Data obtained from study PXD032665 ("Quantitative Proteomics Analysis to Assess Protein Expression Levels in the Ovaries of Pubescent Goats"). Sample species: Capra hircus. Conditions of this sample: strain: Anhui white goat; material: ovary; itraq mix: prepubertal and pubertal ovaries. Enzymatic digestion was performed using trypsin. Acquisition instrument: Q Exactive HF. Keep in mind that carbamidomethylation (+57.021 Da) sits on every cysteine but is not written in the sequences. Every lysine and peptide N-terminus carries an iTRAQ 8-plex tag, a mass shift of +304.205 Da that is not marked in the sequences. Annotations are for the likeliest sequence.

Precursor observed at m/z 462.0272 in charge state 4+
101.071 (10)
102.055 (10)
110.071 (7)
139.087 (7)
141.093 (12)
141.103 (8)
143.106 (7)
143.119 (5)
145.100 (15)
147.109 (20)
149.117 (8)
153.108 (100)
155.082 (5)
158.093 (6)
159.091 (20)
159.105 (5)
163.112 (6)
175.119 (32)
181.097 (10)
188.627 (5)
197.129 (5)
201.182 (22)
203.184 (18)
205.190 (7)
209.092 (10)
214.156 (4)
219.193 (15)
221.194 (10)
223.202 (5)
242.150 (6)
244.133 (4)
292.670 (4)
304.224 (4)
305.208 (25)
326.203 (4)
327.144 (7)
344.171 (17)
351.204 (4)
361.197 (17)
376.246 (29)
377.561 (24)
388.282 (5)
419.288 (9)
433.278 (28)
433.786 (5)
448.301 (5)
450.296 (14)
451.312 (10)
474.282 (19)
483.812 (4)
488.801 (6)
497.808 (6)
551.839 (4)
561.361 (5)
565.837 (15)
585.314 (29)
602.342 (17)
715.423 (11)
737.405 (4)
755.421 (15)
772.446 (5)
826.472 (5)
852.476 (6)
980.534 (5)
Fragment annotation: 101.071 (imm Q), 158.093 (y1-NH3), 159.091 (imm W), 175.119 (y1), 344.171 (y2-NH3), 361.197 (y2), 376.246 (b1), 433.278 (b2), 474.282 (y3), 488.801 (b4 2+), 565.837 (b6 2+), 585.314 (y4-NH3), 602.342 (y4), 715.423 (y5), 755.421 (y6-NH3), 772.446 (y6), 852.476 (y7-NH3), 980.534 (y8)
Top candidate: AGKE[Dehydrated]PGLQIWR
Est. probability: 90%
Competing matches: n/a
Modified residues: dehydration on E4
Formula: C71[13C]14H137N23[15N]2O20
Monoisotopic mass: 1844.0882 Da
Precursor mass error: -4.6 ppm
Bonds covered: 10 of 10